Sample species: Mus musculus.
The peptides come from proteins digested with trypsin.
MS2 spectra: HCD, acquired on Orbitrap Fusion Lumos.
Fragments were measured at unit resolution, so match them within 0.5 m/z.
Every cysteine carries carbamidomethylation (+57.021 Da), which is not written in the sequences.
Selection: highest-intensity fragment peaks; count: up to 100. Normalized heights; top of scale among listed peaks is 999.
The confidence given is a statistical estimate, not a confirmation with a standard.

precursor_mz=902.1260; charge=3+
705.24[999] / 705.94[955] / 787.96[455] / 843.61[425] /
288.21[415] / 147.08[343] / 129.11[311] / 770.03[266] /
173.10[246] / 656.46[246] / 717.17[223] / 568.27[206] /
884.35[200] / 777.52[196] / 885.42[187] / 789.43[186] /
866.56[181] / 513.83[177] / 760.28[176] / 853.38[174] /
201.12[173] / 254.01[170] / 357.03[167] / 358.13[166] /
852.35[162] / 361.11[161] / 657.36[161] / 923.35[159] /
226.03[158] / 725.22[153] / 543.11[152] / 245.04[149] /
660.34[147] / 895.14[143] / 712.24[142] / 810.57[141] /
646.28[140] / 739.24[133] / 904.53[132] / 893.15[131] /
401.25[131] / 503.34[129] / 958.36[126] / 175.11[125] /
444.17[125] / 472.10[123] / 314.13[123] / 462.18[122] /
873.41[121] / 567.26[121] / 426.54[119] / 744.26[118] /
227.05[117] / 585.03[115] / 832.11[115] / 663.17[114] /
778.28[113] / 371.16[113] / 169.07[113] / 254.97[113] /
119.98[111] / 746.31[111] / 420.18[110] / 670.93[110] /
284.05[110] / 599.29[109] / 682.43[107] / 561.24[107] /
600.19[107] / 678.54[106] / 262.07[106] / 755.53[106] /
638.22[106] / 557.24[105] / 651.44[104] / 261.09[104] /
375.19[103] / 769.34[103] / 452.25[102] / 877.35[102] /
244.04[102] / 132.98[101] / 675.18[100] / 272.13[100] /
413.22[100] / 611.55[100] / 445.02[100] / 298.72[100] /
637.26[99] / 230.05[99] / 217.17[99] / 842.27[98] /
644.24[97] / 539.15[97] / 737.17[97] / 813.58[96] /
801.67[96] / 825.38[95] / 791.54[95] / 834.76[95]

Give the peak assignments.
mz,ion
175.11,y1
413.22,y3
852.35,y7
923.35,y8
660.34,y12++
843.61,y16++
201.12,b2
561.24,b5
462.18,b4 or y8++

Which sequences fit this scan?
#1 TVTCVTVEEPGVLPSPDAPQITTHR [99%]

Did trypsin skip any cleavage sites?
None were missed.

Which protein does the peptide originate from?
PHD and RING finger domain-containing protein 1 (Phrf1, A6H619), residues 968 to 992.

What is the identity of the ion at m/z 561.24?
m/z 561.24 is identified as b5, representing the first 5 residues (TVTCV), charge 1+.